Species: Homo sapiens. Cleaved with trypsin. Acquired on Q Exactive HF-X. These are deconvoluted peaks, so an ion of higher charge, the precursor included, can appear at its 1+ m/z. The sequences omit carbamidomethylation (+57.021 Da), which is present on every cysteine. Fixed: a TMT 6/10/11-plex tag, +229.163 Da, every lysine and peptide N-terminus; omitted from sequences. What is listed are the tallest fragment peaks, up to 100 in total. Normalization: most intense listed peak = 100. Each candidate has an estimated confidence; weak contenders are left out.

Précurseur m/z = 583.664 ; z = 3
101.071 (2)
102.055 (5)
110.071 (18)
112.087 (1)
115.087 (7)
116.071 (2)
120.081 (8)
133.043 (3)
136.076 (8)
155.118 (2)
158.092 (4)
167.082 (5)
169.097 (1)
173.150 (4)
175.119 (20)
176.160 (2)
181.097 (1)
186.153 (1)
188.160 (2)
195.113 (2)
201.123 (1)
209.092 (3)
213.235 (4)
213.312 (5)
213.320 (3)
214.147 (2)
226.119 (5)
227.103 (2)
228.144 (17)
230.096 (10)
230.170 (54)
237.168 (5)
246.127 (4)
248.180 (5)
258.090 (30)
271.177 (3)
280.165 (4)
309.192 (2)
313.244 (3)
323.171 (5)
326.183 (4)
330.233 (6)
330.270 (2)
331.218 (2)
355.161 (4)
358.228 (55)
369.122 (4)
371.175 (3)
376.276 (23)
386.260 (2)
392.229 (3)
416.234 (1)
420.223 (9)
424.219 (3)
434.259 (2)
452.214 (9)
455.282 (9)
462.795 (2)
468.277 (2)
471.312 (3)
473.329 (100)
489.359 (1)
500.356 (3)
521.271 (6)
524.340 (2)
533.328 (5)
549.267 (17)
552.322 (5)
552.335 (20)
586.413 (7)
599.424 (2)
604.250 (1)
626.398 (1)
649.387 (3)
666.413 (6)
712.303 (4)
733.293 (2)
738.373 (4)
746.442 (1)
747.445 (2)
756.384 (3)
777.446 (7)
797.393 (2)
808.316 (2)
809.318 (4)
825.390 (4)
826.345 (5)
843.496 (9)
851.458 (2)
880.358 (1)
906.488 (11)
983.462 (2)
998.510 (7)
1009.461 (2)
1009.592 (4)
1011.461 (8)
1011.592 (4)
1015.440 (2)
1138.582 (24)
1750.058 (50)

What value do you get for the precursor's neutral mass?
Take the m/z, subtract 1.00728, multiply what remains by 3, and you get 1747.970 Da.

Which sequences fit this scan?
QPPPQEPCIPK
How sure: confident
Alternatives: none in contention

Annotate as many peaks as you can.
101.071 [Imm-Q] | 102.055 [Imm-E] | 133.043 [Imm-C(cam)] | 230.170 [intact tag] | 237.168 [y2++] | 323.171 [int. PPQ] | 330.233 [a1] | 355.161 [int. PQE] | 358.228 [b1] | 371.175 [int. PCI] | 376.276 [y1] | 420.223 [int. PPPQ] | 452.214 [int. PPQE] | 455.282 [b2] | 473.329 [y2] | 524.340 [a3] | 549.267 [int. PPPQE] | 552.335 [b3] | 586.413 [y3] | 649.387 [b4] | 746.442 [y4] | 777.446 [b5] | 843.496 [y5] | 906.488 [b6]

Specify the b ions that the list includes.
b1, b2, b3, b4, b5 and b6.

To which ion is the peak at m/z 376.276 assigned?
m/z 376.276 represents y1, namely the last residue (K), charge 1+.

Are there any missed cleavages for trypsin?
The peptide contains none.

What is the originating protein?
Cornifin-A (SPRR1A, P35321), residues 26 to 36 (shared; other genes: 1).